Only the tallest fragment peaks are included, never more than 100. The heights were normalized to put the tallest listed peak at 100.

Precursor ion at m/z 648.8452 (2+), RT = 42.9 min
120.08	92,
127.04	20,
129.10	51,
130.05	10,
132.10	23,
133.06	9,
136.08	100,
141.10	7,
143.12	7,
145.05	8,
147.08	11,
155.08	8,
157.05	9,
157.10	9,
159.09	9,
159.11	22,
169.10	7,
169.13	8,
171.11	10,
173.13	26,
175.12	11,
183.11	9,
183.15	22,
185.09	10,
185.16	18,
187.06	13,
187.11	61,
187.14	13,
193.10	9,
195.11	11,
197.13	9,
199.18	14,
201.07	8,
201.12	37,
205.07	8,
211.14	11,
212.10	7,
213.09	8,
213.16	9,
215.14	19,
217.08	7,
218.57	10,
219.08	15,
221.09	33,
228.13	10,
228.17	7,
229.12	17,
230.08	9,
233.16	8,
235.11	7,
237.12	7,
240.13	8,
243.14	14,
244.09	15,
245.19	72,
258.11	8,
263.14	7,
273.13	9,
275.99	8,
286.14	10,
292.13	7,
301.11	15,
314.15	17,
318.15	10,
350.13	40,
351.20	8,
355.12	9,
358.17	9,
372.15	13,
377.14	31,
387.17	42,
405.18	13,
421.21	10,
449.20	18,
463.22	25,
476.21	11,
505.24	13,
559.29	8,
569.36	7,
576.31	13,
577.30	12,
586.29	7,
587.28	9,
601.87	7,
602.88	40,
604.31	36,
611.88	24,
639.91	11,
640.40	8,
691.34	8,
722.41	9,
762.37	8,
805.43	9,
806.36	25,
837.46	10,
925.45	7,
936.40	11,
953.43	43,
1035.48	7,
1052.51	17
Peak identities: 120.08 -> immonium F, 132.10 -> y1, 136.08 -> immonium Y, 193.10 -> a2, 221.09 -> b2, 245.19 -> y2, 286.14 -> int GEV, 350.13 -> b3, 358.17 -> int KND, 377.14 -> int NDF, 421.21 -> a4, 449.20 -> b4, 476.21 -> int NDFV, 505.24 -> int KNDF, 559.29 -> b5-H2O, 577.30 -> b5, 691.34 -> b6, 806.36 -> b7, 925.45 -> a8, 936.40 -> b8-NH3, 953.43 -> b8, 1035.48 -> b9-NH3, 1052.51 -> b9
Best match: YGEVKNDFVLL - 99%
PTMs: none
Chemical formula: C61H93N13O18
Calculated mass: 1295.6762 Da
Mass error: -0.2 ppm
Matched intensity: 37%
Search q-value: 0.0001
Order taken from the database: Y1-G2

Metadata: Conditions of this sample: organism: Alternaria alternata; material: resting conidia. Proteins were subjected to digestion with trypsin. The instrument in this experiment was Q Exactive.